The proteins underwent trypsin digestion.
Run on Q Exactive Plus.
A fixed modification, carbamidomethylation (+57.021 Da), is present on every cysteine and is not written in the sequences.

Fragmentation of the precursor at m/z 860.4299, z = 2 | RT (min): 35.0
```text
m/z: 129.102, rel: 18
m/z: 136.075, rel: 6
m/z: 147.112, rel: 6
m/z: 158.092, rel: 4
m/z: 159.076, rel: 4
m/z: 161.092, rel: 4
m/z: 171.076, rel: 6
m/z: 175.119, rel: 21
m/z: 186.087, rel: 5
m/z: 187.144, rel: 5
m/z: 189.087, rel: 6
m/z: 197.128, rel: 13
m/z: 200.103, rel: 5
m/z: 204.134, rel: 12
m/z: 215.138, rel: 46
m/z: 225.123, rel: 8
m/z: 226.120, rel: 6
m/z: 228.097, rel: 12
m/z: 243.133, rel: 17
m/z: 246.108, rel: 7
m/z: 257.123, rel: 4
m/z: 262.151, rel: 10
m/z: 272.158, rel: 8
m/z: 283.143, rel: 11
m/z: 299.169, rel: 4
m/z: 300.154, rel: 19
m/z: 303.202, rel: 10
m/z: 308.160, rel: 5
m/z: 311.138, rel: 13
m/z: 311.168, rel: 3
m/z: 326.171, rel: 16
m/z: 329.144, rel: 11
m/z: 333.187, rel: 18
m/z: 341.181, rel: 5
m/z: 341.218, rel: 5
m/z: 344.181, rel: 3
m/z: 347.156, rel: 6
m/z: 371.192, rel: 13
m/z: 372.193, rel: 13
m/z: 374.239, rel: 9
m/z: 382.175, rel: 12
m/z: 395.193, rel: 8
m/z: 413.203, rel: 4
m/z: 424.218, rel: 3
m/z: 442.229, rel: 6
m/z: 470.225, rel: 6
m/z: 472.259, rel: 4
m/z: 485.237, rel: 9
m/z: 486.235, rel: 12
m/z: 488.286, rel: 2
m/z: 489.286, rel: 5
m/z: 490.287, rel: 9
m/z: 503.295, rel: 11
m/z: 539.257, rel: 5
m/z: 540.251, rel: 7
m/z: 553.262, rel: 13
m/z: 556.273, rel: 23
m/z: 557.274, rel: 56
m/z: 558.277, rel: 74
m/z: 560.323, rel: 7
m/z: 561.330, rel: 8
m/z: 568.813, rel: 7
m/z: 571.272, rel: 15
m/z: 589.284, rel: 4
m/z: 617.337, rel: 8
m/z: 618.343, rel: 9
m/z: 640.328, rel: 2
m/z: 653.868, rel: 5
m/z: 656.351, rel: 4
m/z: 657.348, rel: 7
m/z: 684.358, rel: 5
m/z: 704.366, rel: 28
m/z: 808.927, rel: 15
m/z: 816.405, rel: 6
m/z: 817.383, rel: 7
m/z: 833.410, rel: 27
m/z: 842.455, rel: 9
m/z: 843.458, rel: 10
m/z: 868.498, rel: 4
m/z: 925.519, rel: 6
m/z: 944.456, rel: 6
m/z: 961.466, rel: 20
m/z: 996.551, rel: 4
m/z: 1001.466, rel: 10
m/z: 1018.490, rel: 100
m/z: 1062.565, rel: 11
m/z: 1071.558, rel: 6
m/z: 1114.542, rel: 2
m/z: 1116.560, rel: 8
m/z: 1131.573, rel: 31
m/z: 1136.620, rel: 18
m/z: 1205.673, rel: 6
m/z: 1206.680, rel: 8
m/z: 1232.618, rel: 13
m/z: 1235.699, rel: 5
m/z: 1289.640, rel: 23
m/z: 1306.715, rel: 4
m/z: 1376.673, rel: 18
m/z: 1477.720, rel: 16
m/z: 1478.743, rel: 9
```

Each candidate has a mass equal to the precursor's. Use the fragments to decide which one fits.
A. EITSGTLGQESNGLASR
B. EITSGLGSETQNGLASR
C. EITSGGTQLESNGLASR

EITSGTLGQESNGLASR, labeled A.

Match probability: 99%
Peak annotations: {"175.119": "y1", "262.151": "y2", "333.187": "y3", "503.295": "y5", "617.337": "y6", "704.366": "y7", "833.410": "y8", "961.466": "y9", "1018.490": "y10", "1131.573": "y11", "1232.618": "y12", "1289.640": "y13", "1376.673": "y14", "1477.720": "y15", "243.133": "b2", "344.181": "b3", "589.284": "b6", "158.092": "y1-NH3", "1001.466": "y10-NH3", "1114.542": "y11-NH3", "225.123": "b2-H2O", "326.171": "b3-H2O", "413.203": "b4-H2O", "470.225": "b5-H2O", "571.272": "b6-H2O", "684.358": "b7-H2O", "215.138": "a2", "159.076": "int(GT)", "161.092": "int(TS-CO)", "171.076": "int(TS-H2O)", "186.087": "int(GQ)", "189.087": "int(TS)", "228.097": "int(TSG-H2O)", "246.108": "int(TSG)", "272.158": "int(GTL)", "299.169": "int(LGQ)", "347.156": "int(TSGT)"}